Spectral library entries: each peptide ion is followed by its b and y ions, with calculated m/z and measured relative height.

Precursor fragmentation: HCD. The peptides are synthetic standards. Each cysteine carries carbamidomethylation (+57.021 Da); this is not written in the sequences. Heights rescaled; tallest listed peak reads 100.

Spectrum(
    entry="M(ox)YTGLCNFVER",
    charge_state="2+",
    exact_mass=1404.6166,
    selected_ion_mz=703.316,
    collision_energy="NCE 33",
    peaks={175.119: (38, "y1"), 304.162: (20, "y2"), 311.106: (55, "b2"), 403.230: (17, "y3"), 412.154: (18, "b3"), 412.690: (4, "y6(2+)"), 469.175: (4, "b4"), 548.266: (3, "y9(2+)"), 550.298: (13, "y4"), 664.341: (24, "y5"), 824.372: (61, "y6"), 937.456: (20, "y7"), 994.477: (98, "y8"), 1095.525: (100, "y9"), 1258.589: (13, "y10")}
)

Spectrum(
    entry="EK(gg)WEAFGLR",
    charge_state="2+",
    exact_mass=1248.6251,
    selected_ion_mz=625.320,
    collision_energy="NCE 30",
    peaks={175.119: (9, "y1"), 288.203: (4, "y2"), 345.224: (19, "y3"), 372.188: (13, "b2"), 492.293: (21, "y4"), 558.267: (7, "b3"), 560.799: (6, "y8(2+)"), 563.330: (34, "y5"), 692.373: (38, "y6"), 878.452: (100, "y7")}
)

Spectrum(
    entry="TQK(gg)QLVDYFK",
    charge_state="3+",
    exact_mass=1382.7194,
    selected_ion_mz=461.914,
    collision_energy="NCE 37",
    peaks={147.113: (67, "y1"), 230.114: (52, "b2"), 236.629: (8, "b3(2+)"), 294.181: (100, "y2"), 336.174: (4, "y5(2+)"), 457.245: (61, "y3"), 472.251: (23, "b3"), 572.271: (96, "y4"), 600.310: (10, "b4"), 671.340: (50, "y5"), 784.424: (21, "y6"), 912.483: (6, "y7")}
)

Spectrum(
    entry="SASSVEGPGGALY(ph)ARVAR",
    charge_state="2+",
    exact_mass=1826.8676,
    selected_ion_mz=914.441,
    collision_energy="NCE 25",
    peaks={175.119: (9, "y1"), 246.156: (6, "y2"), 345.224: (4, "y3"), 432.209: (8, "b5"), 501.326: (4, "y4"), 561.251: (13, "b6"), 572.363: (10, "y5"), 605.808: (28, "y11(2+)"), 618.273: (9, "b7"), 634.319: (100, "y12(2+)"), 698.840: (39, "y13(2+)"), 748.375: (20, "y14(2+)"), 791.891: (20, "y15(2+)"), 815.392: (16, "y6"), 835.406: (65, "y16(2+)"), 900.406: (11, "b11"), 928.476: (18, "y7"), 999.514: (9, "y8"), 1013.490: (6, "b12"), 1056.535: (15, "y9"), 1113.557: (6, "y10"), 1210.609: (46, "y11"), 1267.631: (45, "y12"), 1396.673: (18, "y13"), 1653.763: (6, "b17")}
)

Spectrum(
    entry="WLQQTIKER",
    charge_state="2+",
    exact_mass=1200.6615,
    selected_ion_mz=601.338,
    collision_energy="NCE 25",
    peaks={300.171: (40, "b2"), 451.756: (60, "y7(2+)"), 508.298: (60, "y8(2+)"), 646.388: (40, "y5"), 774.447: (60, "y6"), 902.505: (100, "y7")}
)

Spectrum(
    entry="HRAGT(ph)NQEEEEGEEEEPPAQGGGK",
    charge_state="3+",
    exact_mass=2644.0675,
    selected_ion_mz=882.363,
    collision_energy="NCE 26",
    peaks={294.167: (4, "b2"), 318.177: (11, "y4"), 356.193: (11, "y8(2+)"), 446.236: (5, "y5"), 487.696: (4, "b8(2+)"), 517.273: (3, "y6"), 552.217: (9, "b9(2+)"), 614.326: (7, "y7"), 616.738: (12, "b10(2+)"), 681.260: (20, "b11(2+)"), 709.770: (6, "b12(2+)"), 711.378: (96, "y8"), 717.283: (4, "b6"), 774.292: (33, "b13(2+)"), 838.813: (28, "b14(2+)"), 840.421: (19, "y9"), 845.341: (6, "b7"), 903.334: (33, "b15(2+)"), 967.855: (100, "b16(2+)"), 969.464: (18, "y10"), 1016.382: (4, "b17(2+)"), 1098.506: (16, "y11"), 1164.456: (9, "b20(2+)"), 1227.549: (4, "y12"), 1232.469: (5, "b10"), 1284.570: (12, "y13"), 1418.533: (4, "b12"), 1547.576: (4, "b13")}
)

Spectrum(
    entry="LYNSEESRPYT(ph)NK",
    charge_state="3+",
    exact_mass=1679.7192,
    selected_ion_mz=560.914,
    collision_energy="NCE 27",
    peaks={147.113: (10, "y1"), 261.156: (9, "y2"), 277.155: (40, "b2"), 391.198: (6, "b3"), 473.213: (4, "y7(2+)"), 537.734: (3, "y8(2+)"), 602.256: (4, "y9(2+)"), 645.772: (38, "y10(2+)"), 702.286: (7, "y5"), 702.793: (100, "y11(2+)"), 784.325: (49, "y12(2+)")}
)

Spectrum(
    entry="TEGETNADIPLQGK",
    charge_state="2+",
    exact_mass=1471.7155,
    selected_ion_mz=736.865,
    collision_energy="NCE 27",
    peaks={147.113: (1, "y1"), 204.134: (19, "y2"), 231.098: (27, "b2"), 288.119: (16, "b3"), 332.193: (10, "y3"), 417.162: (12, "b4"), 445.277: (3, "y4"), 518.209: (3, "b5"), 528.788: (2, "y10(2+)"), 542.330: (100, "y5"), 621.820: (2, "y12(2+)"), 632.252: (2, "b6"), 655.414: (15, "y6"), 703.289: (3, "b7"), 770.441: (23, "y7"), 818.316: (9, "b8"), 841.478: (16, "y8"), 931.400: (11, "b9"), 955.521: (20, "y9"), 1056.568: (28, "y10"), 1141.537: (2, "b11"), 1185.611: (3, "y11"), 1242.632: (26, "y12"), 1269.596: (2, "b12")}
)

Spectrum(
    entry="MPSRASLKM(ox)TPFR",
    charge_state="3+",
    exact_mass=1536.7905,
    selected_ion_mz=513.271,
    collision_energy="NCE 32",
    peaks={175.119: (11, "y1"), 210.124: (3, "y3(2+)"), 315.655: (1, "b6(2+)"), 322.187: (2, "y2"), 334.165: (1, "y5(2+)"), 398.213: (6, "y6(2+)"), 419.240: (30, "y3"), 436.245: (6, "b8(2+)"), 472.234: (1, "b4"), 509.762: (4, "b9(2+)"), 520.288: (26, "y4"), 543.271: (1, "b5"), 560.286: (3, "b10(2+)"), 630.303: (6, "b6"), 655.356: (14, "y11(2+)"), 667.323: (25, "y5"), 703.882: (100, "y12(2+)"), 743.387: (17, "b7"), 795.418: (3, "y6"), 871.482: (14, "b8")}
)

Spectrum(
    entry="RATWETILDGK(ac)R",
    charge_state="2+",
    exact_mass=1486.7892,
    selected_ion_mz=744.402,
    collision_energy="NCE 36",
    peaks={175.119: (26, "y1"), 329.193: (2, "b3"), 402.246: (100, "y3"), 515.273: (4, "b4"), 517.273: (4, "y4"), 630.357: (7, "y5"), 644.315: (9, "b5"), 743.441: (4, "y6"), 745.363: (8, "b6"), 844.489: (14, "y7"), 858.447: (10, "b7"), 971.531: (8, "b8"), 973.531: (8, "y8"), 1086.558: (64, "b9"), 1143.579: (9, "b10"), 1159.611: (8, "y9"), 1260.658: (8, "y10"), 1313.685: (5, "b11"), 1331.695: (12, "y11")}
)

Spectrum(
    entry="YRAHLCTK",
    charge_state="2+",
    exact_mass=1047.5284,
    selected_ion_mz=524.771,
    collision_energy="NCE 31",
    peaks={147.113: (69, "y1"), 248.160: (80, "y2"), 264.638: (7, "b4(2+)"), 320.172: (11, "b2"), 401.195: (58, "b6(2+)"), 408.191: (74, "y3"), 451.719: (10, "b7(2+)"), 521.275: (22, "y4"), 528.268: (85, "b4"), 641.352: (100, "b5"), 729.371: (26, "y6"), 801.382: (45, "b6"), 902.430: (32, "b7")}
)

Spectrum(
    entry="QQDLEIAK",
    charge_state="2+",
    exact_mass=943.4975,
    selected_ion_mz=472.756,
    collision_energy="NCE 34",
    peaks={147.113: (72, "y1"), 218.150: (100, "y2"), 257.124: (5, "b2"), 331.234: (46, "y3"), 372.151: (1, "b3"), 460.277: (44, "y4"), 573.361: (23, "y5"), 614.278: (3, "b5"), 688.388: (50, "y6"), 798.399: (3, "b7"), 816.446: (4, "y7")}
)

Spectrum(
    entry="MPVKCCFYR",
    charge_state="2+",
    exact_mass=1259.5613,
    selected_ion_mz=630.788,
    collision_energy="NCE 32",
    peaks={175.119: (30, "y1"), 229.101: (18, "b2"), 328.169: (37, "b3"), 338.182: (5, "y2"), 456.264: (2, "b4"), 467.207: (37, "y6(2+)"), 485.251: (8, "y3"), 516.741: (14, "y7(2+)"), 565.268: (100, "y8(2+)"), 616.295: (2, "b5"), 645.281: (18, "y4"), 805.312: (80, "y5"), 933.407: (85, "y6"), 1032.475: (50, "y7"), 1129.528: (31, "y8")}
)

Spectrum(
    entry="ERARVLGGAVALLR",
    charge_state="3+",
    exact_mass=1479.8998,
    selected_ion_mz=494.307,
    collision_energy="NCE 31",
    peaks={175.119: (70, "y1"), 257.148: (11, "b4(2+)"), 286.151: (4, "b2"), 286.200: (5, "y5(2+)"), 288.203: (10, "y2"), 306.682: (3, "b5(2+)"), 363.224: (4, "b6(2+)"), 391.735: (3, "b7(2+)"), 401.287: (16, "y3"), 420.246: (3, "b8(2+)"), 455.764: (5, "b9(2+)"), 472.324: (60, "y4"), 505.299: (14, "b10(2+)"), 540.817: (62, "b11(2+)"), 562.867: (3, "y11(2+)"), 571.393: (25, "y5"), 597.359: (100, "b12(2+)"), 598.385: (38, "y12(2+)"), 642.430: (5, "y6"), 653.901: (51, "b13(2+)"), 699.451: (10, "y7"), 756.473: (27, "y8"), 869.557: (4, "y9")}
)